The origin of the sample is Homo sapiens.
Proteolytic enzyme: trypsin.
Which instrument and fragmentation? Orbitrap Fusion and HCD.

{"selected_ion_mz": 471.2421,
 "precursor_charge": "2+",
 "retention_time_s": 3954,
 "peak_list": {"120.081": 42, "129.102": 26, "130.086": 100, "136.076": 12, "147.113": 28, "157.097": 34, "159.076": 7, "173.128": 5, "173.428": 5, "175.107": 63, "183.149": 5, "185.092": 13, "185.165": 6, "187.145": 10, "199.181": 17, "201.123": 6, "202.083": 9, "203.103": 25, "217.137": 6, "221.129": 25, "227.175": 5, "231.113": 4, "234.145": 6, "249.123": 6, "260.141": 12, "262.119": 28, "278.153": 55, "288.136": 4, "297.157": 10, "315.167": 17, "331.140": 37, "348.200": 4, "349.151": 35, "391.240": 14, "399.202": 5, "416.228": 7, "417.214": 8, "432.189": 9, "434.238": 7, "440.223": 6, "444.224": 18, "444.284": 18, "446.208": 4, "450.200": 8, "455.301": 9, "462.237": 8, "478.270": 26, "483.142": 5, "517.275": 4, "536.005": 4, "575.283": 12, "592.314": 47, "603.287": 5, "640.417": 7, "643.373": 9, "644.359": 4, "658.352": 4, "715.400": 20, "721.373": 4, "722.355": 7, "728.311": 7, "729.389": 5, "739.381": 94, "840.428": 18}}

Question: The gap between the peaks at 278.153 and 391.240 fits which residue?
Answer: Between the peaks lies a gap of 113.087, matching leucine or isoleucine (L/I), for which the residue mass is 113.084.

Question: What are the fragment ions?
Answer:
- y1 +K, 147.113
- y2 +M, 278.153
- y3 +I, 391.240
- y4 +S, 478.270
- y5 +N, 592.314
- y6 +F, 739.381
- y7 +T, 840.428
- b2 +TT, 203.103
- y1-H2O, 129.102
- y1-NH3, 130.086
- y2-H2O, 260.141
- y5-NH3, 575.283
- y6-H2O, 721.373
- y6-NH3, 722.355
- b2-H2O, 185.092
- b4-H2O, 446.208
- a2, 175.107
- parent-H2O^2, 462.237
- internal SI-CO, 173.128
- internal SI, 201.123
- internal NS, 202.083
- internal TF-CO, 221.129
- internal TF-H2O, 231.113
- internal TF, 249.123
- internal FN, 262.119
- internal NSI-H2O, 297.157
- internal NSI, 315.167
- internal FNS-H2O, 331.140
- internal FNS, 349.151
- internal TFNS, 450.200
- imm(F), 120.081

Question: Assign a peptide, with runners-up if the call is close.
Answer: TTFNSIMK (confidence 99%)

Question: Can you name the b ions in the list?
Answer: b2.

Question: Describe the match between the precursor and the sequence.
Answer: The error is +0.9 ppm relative to the theoretical m/z of 471.2417.